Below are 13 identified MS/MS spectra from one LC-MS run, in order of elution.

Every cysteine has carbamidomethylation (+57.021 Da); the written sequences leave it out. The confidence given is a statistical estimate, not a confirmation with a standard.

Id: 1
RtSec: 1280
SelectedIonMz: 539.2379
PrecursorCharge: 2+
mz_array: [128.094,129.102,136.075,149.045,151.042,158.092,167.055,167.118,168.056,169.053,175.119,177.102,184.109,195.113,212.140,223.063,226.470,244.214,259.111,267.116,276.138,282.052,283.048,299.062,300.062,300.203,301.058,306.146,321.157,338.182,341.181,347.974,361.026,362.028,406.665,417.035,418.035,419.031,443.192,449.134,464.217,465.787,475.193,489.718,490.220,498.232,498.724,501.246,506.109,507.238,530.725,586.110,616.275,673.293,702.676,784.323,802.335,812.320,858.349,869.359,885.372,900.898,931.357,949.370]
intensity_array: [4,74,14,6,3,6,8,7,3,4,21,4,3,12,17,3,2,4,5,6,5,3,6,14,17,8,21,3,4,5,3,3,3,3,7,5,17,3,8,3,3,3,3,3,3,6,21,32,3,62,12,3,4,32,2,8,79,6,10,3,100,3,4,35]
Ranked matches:
- KM(ox)EGDYYR: very high
PTMs: oxidation on M2
Monoisotopic mass: 1076.4597 Da
Interpreted peaks:
136.075,immonium Y
158.092,y1-NH3+
175.119,y1+
212.140,b2-CH4SO+
259.111,b2-NH3+
276.138,b2+
321.157,y2-NH3+
338.182,y2+
341.181,b3-CH4SO+
443.192,y7-CH4SO++
449.134,M(ox)EGD internal
475.193,y7++
501.246,y3+
507.238,precursor-CH4SO++
530.725,precursor-NH3++
616.275,y4+
673.293,y5+
784.323,y6-H2O+
802.335,y6+
885.372,y7-CH4SO+
931.357,y7-H2O+
949.370,y7+

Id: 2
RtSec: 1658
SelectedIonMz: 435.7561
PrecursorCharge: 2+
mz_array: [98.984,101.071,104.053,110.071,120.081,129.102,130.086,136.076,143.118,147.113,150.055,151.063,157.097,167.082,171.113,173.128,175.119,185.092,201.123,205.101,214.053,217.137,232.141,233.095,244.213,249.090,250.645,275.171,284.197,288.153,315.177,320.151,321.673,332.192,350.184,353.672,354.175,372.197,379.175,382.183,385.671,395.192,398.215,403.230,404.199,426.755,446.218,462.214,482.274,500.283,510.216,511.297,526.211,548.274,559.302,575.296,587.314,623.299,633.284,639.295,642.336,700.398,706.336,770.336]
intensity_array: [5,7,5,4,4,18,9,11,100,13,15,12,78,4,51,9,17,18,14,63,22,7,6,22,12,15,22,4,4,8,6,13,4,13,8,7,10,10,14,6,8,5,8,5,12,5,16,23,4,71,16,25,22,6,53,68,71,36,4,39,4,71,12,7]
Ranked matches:
- AVISPAGGAK: very high
PTMs: none
Monoisotopic mass: 869.4971 Da
Interpreted peaks:
129.102,y1-H2O+
130.086,y1-NH3+
143.118,a2+
147.113,y1+
171.113,b2+
201.123,y2-NH3+
250.645,y6++
275.171,y3+
284.197,b3+
332.192,y4+
354.175,PAGGA internal
403.230,y5+
500.283,y6+
587.314,y7+
700.398,y8+
Another precursor seems to contribute: TMLM(ox)M(ox)GR, charge 2, m/z 436.20; its peaks: y1+ 175.119, y2+ 232.141, b2+ 233.095, y3+ 379.175, y4+ 526.211, y5+ 639.295, y6+ 770.336

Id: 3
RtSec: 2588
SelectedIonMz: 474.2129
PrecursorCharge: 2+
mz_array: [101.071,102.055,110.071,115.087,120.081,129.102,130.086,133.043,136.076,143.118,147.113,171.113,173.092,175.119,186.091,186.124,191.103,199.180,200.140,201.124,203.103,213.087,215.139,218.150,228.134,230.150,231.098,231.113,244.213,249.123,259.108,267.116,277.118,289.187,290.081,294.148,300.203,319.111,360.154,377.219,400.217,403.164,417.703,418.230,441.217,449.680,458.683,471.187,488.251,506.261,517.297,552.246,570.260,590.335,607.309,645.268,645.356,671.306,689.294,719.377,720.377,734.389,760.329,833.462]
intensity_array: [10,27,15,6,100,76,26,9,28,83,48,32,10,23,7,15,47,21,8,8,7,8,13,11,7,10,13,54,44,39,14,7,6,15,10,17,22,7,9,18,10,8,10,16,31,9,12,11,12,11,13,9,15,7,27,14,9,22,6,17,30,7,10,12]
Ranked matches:
- EFTEFM(ox)K: very high
PTMs: oxidation on M6
Monoisotopic mass: 946.4106 Da
Interpreted peaks:
102.055,a1+
120.081,immonium F
129.102,y1-H2O+
130.086,y1-NH3+
147.113,y1+
230.150,y2-CH4SO+
249.123,a2+
259.108,b2-H2O+
277.118,b2+
294.148,y2+
360.154,b3-H2O+
377.219,y3-CH4SO+
441.217,y3+
506.261,y4-CH4SO+
552.246,y4-H2O+
570.260,y4+
607.309,y5-CH4SO+
671.306,y5+

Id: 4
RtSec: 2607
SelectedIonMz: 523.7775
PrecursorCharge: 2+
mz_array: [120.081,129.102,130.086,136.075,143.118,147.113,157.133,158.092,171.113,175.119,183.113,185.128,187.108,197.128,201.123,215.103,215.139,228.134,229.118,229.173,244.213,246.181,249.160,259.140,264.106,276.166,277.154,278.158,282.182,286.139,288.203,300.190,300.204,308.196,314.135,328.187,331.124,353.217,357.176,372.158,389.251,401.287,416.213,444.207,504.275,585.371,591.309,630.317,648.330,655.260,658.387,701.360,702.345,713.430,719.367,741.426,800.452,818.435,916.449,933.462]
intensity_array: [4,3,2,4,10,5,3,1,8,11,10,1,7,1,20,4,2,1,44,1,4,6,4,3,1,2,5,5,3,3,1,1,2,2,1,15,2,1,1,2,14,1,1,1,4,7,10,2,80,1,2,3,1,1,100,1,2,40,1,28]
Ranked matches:
- LDVAGSDITR: very high
PTMs: none
Monoisotopic mass: 1045.5404 Da
Interpreted peaks:
143.118,VA-CO internal
158.092,y1-NH3+
171.113,VA internal
175.119,y1+
187.108,DV-CO internal
197.128,IT-H2O internal
201.123,a2+
215.103,DV internal
215.139,IT internal
228.134,VAG internal
229.118,b2+
259.140,y2-NH3+
276.166,y2+
286.139,DVA internal
300.190,a3+
328.187,b3+
331.124,AGSD internal
389.251,y3+
504.275,y4+
591.309,y5+
630.317,y6-H2O+
648.330,y6+
701.360,y7-H2O+
702.345,y7-NH3+
719.367,y7+
818.435,y8+
933.462,y9+

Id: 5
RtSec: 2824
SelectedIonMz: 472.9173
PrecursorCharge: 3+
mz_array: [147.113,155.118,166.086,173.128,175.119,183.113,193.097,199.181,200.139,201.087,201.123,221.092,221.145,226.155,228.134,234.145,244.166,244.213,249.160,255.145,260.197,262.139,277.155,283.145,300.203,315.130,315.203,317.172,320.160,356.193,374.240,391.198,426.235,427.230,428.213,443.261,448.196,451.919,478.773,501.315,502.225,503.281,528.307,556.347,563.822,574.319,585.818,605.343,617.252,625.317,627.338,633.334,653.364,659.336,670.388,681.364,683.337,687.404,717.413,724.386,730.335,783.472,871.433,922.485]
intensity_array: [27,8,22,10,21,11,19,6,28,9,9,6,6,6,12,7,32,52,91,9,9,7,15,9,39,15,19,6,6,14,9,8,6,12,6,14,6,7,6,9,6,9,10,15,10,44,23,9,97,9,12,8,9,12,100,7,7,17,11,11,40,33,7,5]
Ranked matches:
- TRDEDIIAENIK: very high
PTMs: none
Monoisotopic mass: 1415.7256 Da
Interpreted peaks:
147.113,y1+
260.197,y2+
315.130,AEN internal
374.240,y3+
428.213,IAEN internal
502.225,b4+
503.281,y4+
574.319,y5+
617.252,b5+
687.404,y6+
730.335,b6+
Another precursor seems to contribute: YLNIQAPK, charge 2, m/z 473.77; its peaks: y2+ 244.166, b2+ 277.155, y3+ 315.203, b3+ 391.198, y4+ 443.261, y5+ 556.347, y6+ 670.388, y7+ 783.472

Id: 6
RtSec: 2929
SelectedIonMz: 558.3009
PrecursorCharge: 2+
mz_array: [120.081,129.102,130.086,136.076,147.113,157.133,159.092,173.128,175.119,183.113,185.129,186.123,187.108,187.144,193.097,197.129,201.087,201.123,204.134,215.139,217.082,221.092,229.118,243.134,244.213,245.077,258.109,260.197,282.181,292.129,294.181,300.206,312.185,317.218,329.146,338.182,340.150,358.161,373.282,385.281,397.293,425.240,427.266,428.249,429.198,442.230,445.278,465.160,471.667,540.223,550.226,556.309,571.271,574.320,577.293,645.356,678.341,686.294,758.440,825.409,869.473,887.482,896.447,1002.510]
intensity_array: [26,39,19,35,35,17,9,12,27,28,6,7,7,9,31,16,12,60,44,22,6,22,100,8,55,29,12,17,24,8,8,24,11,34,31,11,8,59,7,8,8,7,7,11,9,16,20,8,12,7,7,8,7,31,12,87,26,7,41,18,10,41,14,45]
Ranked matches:
- LDELAEQIGK: very high
PTMs: none
Monoisotopic mass: 1114.5870 Da
Interpreted peaks:
129.102,y1-H2O+
130.086,y1-NH3+
147.113,y1+
157.133,LA-CO internal
185.129,LA internal
186.123,y2-H2O+
187.108,y2-NH3+
201.087,AE internal
201.123,a2+
204.134,y2+
215.139,EL-CO internal
217.082,DE-CO internal
229.118,b2+
243.134,EL internal
245.077,DE internal
258.109,EQ internal
317.218,y3+
329.146,AEQ internal
340.150,b3-H2O+
358.161,b3+
427.266,y4-H2O+
428.249,y4-NH3+
429.198,DELA internal
442.230,LAEQ internal
445.278,y4+
556.309,y5-H2O+
574.320,y5+
645.356,y6+
758.440,y7+
869.473,y8-H2O+
887.482,y8+
1002.510,y9+

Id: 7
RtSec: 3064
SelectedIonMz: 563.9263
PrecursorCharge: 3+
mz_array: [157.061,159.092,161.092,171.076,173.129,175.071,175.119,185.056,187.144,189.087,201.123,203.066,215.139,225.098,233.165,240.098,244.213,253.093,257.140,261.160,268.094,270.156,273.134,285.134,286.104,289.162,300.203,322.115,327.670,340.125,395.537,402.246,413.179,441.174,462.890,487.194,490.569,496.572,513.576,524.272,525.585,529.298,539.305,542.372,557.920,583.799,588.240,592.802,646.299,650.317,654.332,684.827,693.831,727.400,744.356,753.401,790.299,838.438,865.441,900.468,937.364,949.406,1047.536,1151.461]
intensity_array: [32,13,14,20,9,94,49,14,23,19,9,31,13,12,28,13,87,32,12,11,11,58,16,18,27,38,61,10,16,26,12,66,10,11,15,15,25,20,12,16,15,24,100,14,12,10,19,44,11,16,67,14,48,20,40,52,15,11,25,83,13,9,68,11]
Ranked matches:
- DSTSDHFFVDHINR: very high
PTMs: none
Monoisotopic mass: 1688.7543 Da
Interpreted peaks:
161.092,ST-CO internal
171.076,ST-H2O internal
175.071,a2+
175.119,y1+
185.056,b2-H2O+
189.087,ST internal
203.066,b2+
225.098,DH-CO internal
253.093,DH internal
257.140,HF-CO internal
270.156,y4++
285.134,HF internal
286.104,b3-H2O+
289.162,y2+
322.115,SDH-H2O internal
327.670,y5++
340.125,SDH internal
402.246,y3+
441.174,TSDH internal
462.890,y11+++
487.194,SDHF internal
496.572,y12+++
524.272,y8++
525.585,y13+++
539.305,y4+
557.920,precursor-H2O+++
583.799,y9-H2O++
592.802,y9++
650.317,y10++
654.332,y5+
684.827,y11-H2O++
693.831,y11++
744.356,y12++
753.401,y6+
790.299,b7+
900.468,y7+
937.364,b8+
1047.536,y8+
1151.461,b10+

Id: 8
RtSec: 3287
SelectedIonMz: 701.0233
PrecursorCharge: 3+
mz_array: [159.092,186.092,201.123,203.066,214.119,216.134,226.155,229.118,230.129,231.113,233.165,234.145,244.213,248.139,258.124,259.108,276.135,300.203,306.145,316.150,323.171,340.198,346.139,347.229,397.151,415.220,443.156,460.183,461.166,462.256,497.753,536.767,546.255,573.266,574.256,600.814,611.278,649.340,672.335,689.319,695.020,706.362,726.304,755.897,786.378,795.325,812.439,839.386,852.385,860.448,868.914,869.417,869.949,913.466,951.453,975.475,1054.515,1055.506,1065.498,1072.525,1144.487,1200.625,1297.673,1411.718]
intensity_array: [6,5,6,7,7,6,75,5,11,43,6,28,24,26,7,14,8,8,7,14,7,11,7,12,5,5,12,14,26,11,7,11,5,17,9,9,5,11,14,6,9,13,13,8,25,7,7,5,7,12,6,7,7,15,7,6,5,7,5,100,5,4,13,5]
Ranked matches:
- QFSDLVNPKPDANNVDISK: very high
PTMs: none
Monoisotopic mass: 2100.0487 Da
Interpreted peaks:
201.123,IS internal
203.066,SD internal
214.119,VN internal
216.134,y2-H2O+
226.155,PK internal
229.118,DL internal
234.145,y2+
248.139,a2+
258.124,b2-H2O+
259.108,b2-NH3+
276.135,b2+
316.150,SDL internal
340.198,NPK internal
346.139,b3-NH3+
347.229,y3+
415.220,SDLV internal
460.183,b4-H2O+
461.166,b4-NH3+
462.256,y4+
536.767,y10++
573.266,b5-H2O+
574.256,b5-NH3+
600.814,y11++
611.278,PDANNV internal
649.340,y12++
672.335,b6-H2O+
695.020,precursor-H2O+++
706.362,y13++
755.897,y14++
786.378,b7-H2O+
812.439,y15++
860.448,y8+
868.914,b16-H2O++
869.417,b16-H2O++ M+1
869.949,y16++
913.466,y17++
975.475,y9+
1054.515,y10-H2O+
1055.506,y10-NH3+
1072.525,y10+
1200.625,y11+
1297.673,y12+
1411.718,y13+

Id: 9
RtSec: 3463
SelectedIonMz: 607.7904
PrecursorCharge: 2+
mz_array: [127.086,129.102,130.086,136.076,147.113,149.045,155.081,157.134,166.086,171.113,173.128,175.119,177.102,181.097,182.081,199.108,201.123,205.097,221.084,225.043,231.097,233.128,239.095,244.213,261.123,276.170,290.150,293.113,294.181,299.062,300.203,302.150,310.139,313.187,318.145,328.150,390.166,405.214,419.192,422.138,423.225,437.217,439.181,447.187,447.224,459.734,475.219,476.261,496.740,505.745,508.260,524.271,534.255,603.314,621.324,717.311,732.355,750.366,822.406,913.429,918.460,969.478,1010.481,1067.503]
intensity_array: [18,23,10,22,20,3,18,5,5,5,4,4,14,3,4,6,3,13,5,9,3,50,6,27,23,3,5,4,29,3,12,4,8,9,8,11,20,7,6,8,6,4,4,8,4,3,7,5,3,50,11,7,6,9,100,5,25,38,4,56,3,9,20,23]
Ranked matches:
- FGPYEPTEFK: very high
PTMs: none
Monoisotopic mass: 1213.5655 Da
Interpreted peaks:
127.086,GP-CO internal
129.102,y1-H2O+
130.086,y1-NH3+
136.076,immonium Y
147.113,y1+
155.081,GP internal
171.113,PT-CO internal
177.102,a2+
181.097,PT-H2O internal
199.108,PT internal
205.097,b2+
231.097,TE internal
233.128,PY-CO internal
261.123,PY internal
276.170,y2-H2O+
293.113,YE internal
294.181,y2+
302.150,b3+
310.139,EPT-H2O internal
318.145,GPY internal
328.150,EPT internal
390.166,PYE internal
405.214,y3-H2O+
423.225,y3+
447.187,GPYE internal
475.219,PTEF internal
496.740,y8-H2O++
505.745,y8++
524.271,y4+
534.255,y9++
603.314,y5-H2O+
621.324,y5+
717.311,PYEPTE internal
732.355,y6-H2O+
750.366,y6+
913.429,y7+
1010.481,y8+
1067.503,y9+

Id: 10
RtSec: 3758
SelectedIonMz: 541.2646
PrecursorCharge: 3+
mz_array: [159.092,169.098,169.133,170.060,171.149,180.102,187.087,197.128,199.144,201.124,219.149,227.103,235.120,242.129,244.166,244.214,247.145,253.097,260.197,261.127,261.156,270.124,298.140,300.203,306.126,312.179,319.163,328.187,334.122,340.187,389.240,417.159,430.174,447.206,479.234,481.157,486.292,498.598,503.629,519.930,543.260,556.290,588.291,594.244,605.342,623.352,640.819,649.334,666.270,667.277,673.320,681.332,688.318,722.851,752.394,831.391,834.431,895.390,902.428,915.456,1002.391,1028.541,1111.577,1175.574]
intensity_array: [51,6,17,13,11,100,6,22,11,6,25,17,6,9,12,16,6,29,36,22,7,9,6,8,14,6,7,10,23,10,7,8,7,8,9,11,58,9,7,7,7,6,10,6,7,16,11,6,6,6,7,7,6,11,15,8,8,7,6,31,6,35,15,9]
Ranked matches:
- IM(ox)WM(ox)LYEHPELK: very high
PTMs: oxidation on M2 and oxidation on M4
Monoisotopic mass: 1620.7680 Da
Interpreted peaks:
159.092,immonium W
197.128,b2-CH4SO+
260.197,y2+
261.127,b2+
312.179,y5++
340.187,PEL internal
389.240,y3+
430.174,YEH internal
447.206,b3+
481.157,M(ox)WM(ox) internal
486.292,y4+
519.930,precursor-CH4SO+++
543.260,LYEH internal
556.290,y9-CH4SO++
588.291,y9++
594.244,b4+
605.342,y5-H2O+
623.352,y5+
649.334,y10-CH4SO++
681.332,y10++
752.394,y6+
915.456,y7+
1028.541,y8+
1111.577,y9-CH4SO+
1175.574,y9+

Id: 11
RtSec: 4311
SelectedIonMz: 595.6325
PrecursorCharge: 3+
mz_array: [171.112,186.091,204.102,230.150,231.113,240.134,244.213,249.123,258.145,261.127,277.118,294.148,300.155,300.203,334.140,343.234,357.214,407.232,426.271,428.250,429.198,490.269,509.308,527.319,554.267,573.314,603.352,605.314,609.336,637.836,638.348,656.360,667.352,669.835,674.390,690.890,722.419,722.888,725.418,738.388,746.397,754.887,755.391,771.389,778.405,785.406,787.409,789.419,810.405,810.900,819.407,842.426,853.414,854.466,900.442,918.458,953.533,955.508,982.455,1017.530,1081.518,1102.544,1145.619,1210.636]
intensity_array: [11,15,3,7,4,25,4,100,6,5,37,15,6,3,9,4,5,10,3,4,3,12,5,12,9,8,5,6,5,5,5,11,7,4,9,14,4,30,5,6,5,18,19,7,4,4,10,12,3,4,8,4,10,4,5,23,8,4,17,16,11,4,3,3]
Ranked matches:
- FEGLEKVEDALM(ox)LM(ox)K: very high
PTMs: oxidation on M12 and oxidation on M14
Monoisotopic mass: 1783.8736 Da
Interpreted peaks:
171.112,GL internal
230.150,y2-CH4SO+
240.134,EK-H2O internal
249.123,a2+
258.145,EK internal
261.127,LM(ox) internal
277.118,b2+
294.148,y2+
300.155,EGL internal
334.140,b3+
343.234,y3-CH4SO+
357.214,EKV internal
407.232,y3+
428.250,GLEK internal
429.198,EGLE internal
490.269,y4-CH4SO+
554.267,y4+
573.314,y10-CH4SO++
603.352,y5-CH4SO+
605.314,y10++
637.836,y11-CH4SO++
667.352,y5+
669.835,y11++
674.390,y6-CH4SO+
722.888,y13-CH4SO++
738.388,y6+
754.887,y13++
755.391,y13++ M+1
787.409,y14-CH4SO++
789.419,y7-CH4SO+
810.405,y14-H2O++
810.900,y14-H2O++ M+1
819.407,y14++
853.414,y7+
918.458,y8-CH4SO+
982.455,y8+
1017.530,y9-CH4SO+
1081.518,y9+
1145.619,y10-CH4SO+

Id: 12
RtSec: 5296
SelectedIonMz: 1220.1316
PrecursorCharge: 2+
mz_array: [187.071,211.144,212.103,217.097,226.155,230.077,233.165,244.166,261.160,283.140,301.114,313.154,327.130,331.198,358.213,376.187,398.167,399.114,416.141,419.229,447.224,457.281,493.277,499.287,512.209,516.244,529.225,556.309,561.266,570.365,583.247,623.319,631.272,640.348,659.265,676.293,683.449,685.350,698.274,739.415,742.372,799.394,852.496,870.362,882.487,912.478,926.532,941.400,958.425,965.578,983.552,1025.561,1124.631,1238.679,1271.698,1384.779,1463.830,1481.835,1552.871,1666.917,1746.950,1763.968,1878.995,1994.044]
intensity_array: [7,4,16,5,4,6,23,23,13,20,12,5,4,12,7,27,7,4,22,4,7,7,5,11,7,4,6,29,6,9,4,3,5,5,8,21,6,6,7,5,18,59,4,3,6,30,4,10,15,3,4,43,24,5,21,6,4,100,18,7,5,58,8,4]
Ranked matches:
- FLDANDPNAPLFVLLGGEGPASPK: very high
PTMs: none
Monoisotopic mass: 2438.2482 Da
Interpreted peaks:
187.071,DA internal
211.144,PL internal
212.103,PN internal
226.155,y2-H2O+
230.077,ND internal
233.165,a2+
244.166,y2+
261.160,b2+
283.140,PNA internal
301.114,DAN internal
327.130,NDP internal
331.198,y3+
358.213,PLF internal
376.187,b3+
398.167,ANDP internal
416.141,DAND internal
419.229,a4+
447.224,b4+
457.281,PLFV internal
493.277,PNAPL internal
499.287,y5+
556.309,y6+
561.266,b5+
570.365,PLFVL internal
640.348,PNAPLF internal
659.265,b6-NH3+
676.293,b6+
683.449,PLFVLL internal
685.350,y7+
742.372,y8+
799.394,y9+
870.362,b8-NH3+
882.487,y18++
912.478,y10+
941.400,b9-NH3+
958.425,b9+
1025.561,y11+
1124.631,y12+
1271.698,y13+
1384.779,y14+
1463.830,y15-H2O+
1481.835,y15+
1552.871,y16+
1666.917,y17+
1746.950,y18-NH3+
1763.968,y18+
1878.995,y19+

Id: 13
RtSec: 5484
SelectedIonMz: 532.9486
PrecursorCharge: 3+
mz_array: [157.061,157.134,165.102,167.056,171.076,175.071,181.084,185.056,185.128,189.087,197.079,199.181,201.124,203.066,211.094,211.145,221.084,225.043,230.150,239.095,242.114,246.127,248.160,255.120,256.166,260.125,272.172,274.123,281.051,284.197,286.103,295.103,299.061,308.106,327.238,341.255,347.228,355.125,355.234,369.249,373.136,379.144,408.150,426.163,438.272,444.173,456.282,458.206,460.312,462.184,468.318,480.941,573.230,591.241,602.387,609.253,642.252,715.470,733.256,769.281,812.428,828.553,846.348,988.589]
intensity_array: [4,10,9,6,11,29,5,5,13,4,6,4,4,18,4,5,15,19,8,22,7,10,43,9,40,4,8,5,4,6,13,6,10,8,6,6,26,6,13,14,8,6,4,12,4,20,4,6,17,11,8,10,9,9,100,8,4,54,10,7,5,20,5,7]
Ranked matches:
- DSTSAFCLLAALVTK: very high
PTMs: only the fixed ones
Monoisotopic mass: 1595.8229 Da
Interpreted peaks:
157.134,LA-CO internal
171.076,ST-H2O internal
175.071,a2+
185.056,b2-H2O+
185.128,LA internal
189.087,ST internal
201.124,VT internal
203.066,b2+
230.150,y2-H2O+
242.114,TSA-H2O internal
246.127,CL-CO internal
248.160,y2+
256.166,LAA internal
260.125,TSA internal
274.123,CL internal
284.197,ALV internal
286.103,b3-H2O+
308.106,FC internal
347.228,y3+
355.234,AALV internal
369.249,LLAA internal
373.136,b4-H2O+
379.144,AFC internal
444.173,b5-H2O+
460.312,y4+
462.184,b5+
591.241,b6-H2O+
602.387,y6+
609.253,b6+
715.470,y7+
769.281,b7+
828.553,y8+
988.589,y9+

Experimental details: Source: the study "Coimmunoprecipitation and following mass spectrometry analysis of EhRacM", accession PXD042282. Material from Entamoeba histolytica HM-1:IMSS was analysed. Sample conditions: strain: HM-1:IMSS; material: trophozoites; genotype: empty vector (pEhEx-HA mock); treatment: DSP crosslinking; medium: BIS medium; extract: anti-HA co-immunoprecipitation eluate. The enzyme used for digestion was trypsin. The instrument was Orbitrap Fusion Lumos.